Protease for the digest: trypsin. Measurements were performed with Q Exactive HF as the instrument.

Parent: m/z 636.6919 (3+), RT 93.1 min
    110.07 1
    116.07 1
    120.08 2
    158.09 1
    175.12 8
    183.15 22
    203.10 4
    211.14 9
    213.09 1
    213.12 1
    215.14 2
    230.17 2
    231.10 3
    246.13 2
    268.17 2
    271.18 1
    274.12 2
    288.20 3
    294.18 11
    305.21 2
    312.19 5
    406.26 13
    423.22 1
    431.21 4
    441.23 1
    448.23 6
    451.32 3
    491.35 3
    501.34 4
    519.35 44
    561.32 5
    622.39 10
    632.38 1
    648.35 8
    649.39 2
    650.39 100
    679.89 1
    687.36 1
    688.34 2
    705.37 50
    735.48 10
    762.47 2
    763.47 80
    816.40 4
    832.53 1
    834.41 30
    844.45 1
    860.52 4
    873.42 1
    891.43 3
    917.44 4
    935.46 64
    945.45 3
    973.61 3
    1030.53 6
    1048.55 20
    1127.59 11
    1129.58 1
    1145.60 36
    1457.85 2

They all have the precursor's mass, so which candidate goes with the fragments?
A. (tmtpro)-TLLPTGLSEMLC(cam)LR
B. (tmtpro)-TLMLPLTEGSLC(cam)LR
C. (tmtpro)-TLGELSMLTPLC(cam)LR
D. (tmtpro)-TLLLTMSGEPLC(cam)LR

(tmtpro)-TLMLPLTEGSLC(cam)LR, labeled B. Matched ions (b and y): 6 for A, 16 for B, 6 for C and 6 for D.

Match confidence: 99%
Fragment assignments: y1-17 (158.09), y1 (175.12), int LP-28 (183.15), int TE-28 (203.10), int LP (211.14), int TE-18 (213.09), int LT (215.14), int TE (231.10), int LC(cam)-28 (246.13), y2-17 (271.18), int LC(cam) (274.12), y2 (288.20), int PLT-18 (294.18), whole tag (305.21), int PLT (312.19), b1 (406.26), y3-17 (431.21), int PLTE (441.23), y3 (448.23), a2 (491.35), b2-18 (501.34), b2 (519.35), y4 (561.32), a3 (622.39), b3-18 (632.38), y5 (648.35), b3 (650.39), y6-18 (687.36), y6-17 (688.34), y6 (705.37), a4 (735.48), b4 (763.47), y7-18 (816.40), a5 (832.53), y7 (834.41), b5 (860.52), y8-18 (917.44), y8 (935.46), b6 (973.61), y9-18 (1030.53), y9 (1048.55), y10-18 (1127.59), y10 (1145.60)